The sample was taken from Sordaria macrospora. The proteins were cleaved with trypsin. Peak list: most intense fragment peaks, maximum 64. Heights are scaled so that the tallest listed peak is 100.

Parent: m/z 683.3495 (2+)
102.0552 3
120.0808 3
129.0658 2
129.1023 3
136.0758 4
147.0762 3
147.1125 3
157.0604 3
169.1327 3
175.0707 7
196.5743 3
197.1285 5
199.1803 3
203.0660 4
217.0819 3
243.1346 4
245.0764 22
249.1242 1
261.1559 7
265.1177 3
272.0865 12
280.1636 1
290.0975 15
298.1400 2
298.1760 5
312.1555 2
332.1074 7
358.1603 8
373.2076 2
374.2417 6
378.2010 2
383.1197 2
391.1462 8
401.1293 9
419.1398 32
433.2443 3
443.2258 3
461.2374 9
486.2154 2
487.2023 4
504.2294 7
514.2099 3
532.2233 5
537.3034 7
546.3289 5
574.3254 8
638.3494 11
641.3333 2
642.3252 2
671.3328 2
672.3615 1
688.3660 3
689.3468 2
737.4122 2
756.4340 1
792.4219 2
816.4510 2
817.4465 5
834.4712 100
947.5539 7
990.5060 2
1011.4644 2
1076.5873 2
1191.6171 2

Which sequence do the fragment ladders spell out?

Precursor at m/z 683.3495 and 2+, hence neutral mass 1364.684 Da.

y series, read from the C-terminus, starting from water plus a proton (19.018):
y1 147.1125: +128.0947 = K
y2 261.1559: +114.0434 = N
y3 374.2417: +113.0858 = L/I
y4 537.3034: +163.0617 = Y
y5 638.3494: +101.0460 = T
y6 737.4122: +99.0628 = V
y7 834.4712: +97.0590 = P
y8 947.5539: +113.0827 = L/I
y9 1076.5873: +129.0334 = E
y10 1191.6171: +115.0298 = D
From the last y ion to the intact peptide (MH+): 174.07 = maybe S + S

From a start of one proton (1.007), the b ions read from the N-terminal end:
b2 175.0707: +174.0634 = maybe S + S
b3 290.0975: +115.0268 = D
b4 419.1398: +129.0423 = E
b5 532.2233: +113.0835 = L/I

These singly charged ions give only part of the sequence: {174.0634}DELPVTYLNK. Any L could be I.

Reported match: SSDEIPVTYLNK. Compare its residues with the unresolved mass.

SS accounts for the 174.0634 gap (calc. 174.064).
Whole peptide: calculated 1364.682 Da, measured 1364.684.

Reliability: 99%
Marked peaks: 102.0552 (Imm-E), 129.1023 (y1-H2O), 136.0758 (Imm-Y), 147.0762 (a2), 147.1125 (y1), 157.0604 (b2-H2O), 169.1327 (int(PV-CO)), 175.0707 (b2), 197.1285 (int(PV)), 203.0660 (int(SD)), 217.0819 (int(DE-CO)), 243.1346 (int(EI)), 245.0764 (int(DE)), 261.1559 (y2), 265.1177 (int(TY)), 272.0865 (b3-H2O), 280.1636 (int(PVT-H2O)), 290.0975 (b3), 298.1760 (int(PVT)), 332.1074 (int(SDE)), 358.1603 (int(DEI)), 374.2417 (y3), 378.2010 (int(TYL)), 391.1462 (a4), 401.1293 (b4-H2O), 419.1398 (b4), 461.2374 (int(PVTY)), 504.2294 (a5), 514.2099 (b5-H2O), 532.2233 (b5), 537.3034 (y4), 574.3254 (int(PVTYL)), 638.3494 (y5), 688.3660 (int(PVTYLN)), 737.4122 (y6), 817.4465 (y7-NH3), 834.4712 (y7), 947.5539 (y8), 1076.5873 (y9), 1191.6171 (y10)